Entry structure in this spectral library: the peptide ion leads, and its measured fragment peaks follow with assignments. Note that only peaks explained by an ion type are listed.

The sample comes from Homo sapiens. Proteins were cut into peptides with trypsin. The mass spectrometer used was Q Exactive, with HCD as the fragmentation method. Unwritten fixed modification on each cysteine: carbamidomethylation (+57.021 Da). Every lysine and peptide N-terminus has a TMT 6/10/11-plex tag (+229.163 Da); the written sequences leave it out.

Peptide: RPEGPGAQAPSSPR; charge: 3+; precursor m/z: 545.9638
155.081 7 = int(GP)
158.092 15 = y1-NH3
175.119 32 = y1
230.170 34 = intact tag
255.145 62 = y2-NH3
272.148 27 = y5²⁺
272.171 59 = y2
306.686 25 = b3²⁺
335.198 12 = b4²⁺
359.202 11 = y3
386.271 5 = b1
403.721 6 = b6-NH3²⁺
412.234 25 = b6²⁺
446.235 18 = y4
447.754 15 = b7²⁺
511.782 100 = b8²⁺
526.259 11 = y5-NH3
539.960 5 = precursor-H2O³⁺
540.289 21 = precursor-NH3³⁺
543.288 92 = y5
612.363 5 = b3
614.324 45 = y6
630.335 11 = b11-H2O²⁺
639.343 15 = b11²⁺
652.362 33 = b4-NH3
742.383 14 = y7
806.435 24 = b6-NH3
813.417 5 = y8
823.456 6 = b6
866.500 13 = a7
870.445 12 = y9
877.472 5 = b7-NH3
894.505 19 = b7
994.558 6 = a8
1022.558 5 = b8
1024.516 6 = y11
1065.600 13 = a9
1093.597 6 = b9
1250.617 6 = y13
ID confidence: near certain, 99%

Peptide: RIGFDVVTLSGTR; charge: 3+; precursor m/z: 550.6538
120.081 11 = imm F
158.092 8 = y1-NH3
159.076 2 = int(GT)
173.129 2 = int(VT-CO)
175.119 14 = y1
187.144 5 = int(TL-CO)
193.639 3 = b1²⁺
201.123 2 = int(VT)
215.139 3 = int(TL)
230.170 12 = intact tag
259.140 3 = y2-NH3
278.691 2 = b3²⁺
316.162 4 = y3-NH3
333.188 3 = y3
403.194 6 = y4-NH3
409.740 100 = b5²⁺
420.220 14 = y4
459.274 14 = b6²⁺
482.330 3 = b2-NH3
508.808 9 = b7²⁺
533.304 12 = y5
539.351 14 = b3-NH3
544.652 4 = precursor-H2O³⁺
559.332 7 = b8²⁺
615.874 2 = b9²⁺
616.341 2 = y6-H2O
634.352 32 = y6
650.385 2 = b10-H2O²⁺
686.422 4 = b4-NH3
733.421 15 = y7
801.445 25 = b5-NH3
818.473 18 = b5
832.489 16 = y8
900.515 5 = b6-NH3
917.538 4 = b6
947.518 2 = y9
ID confidence: near certain, 99%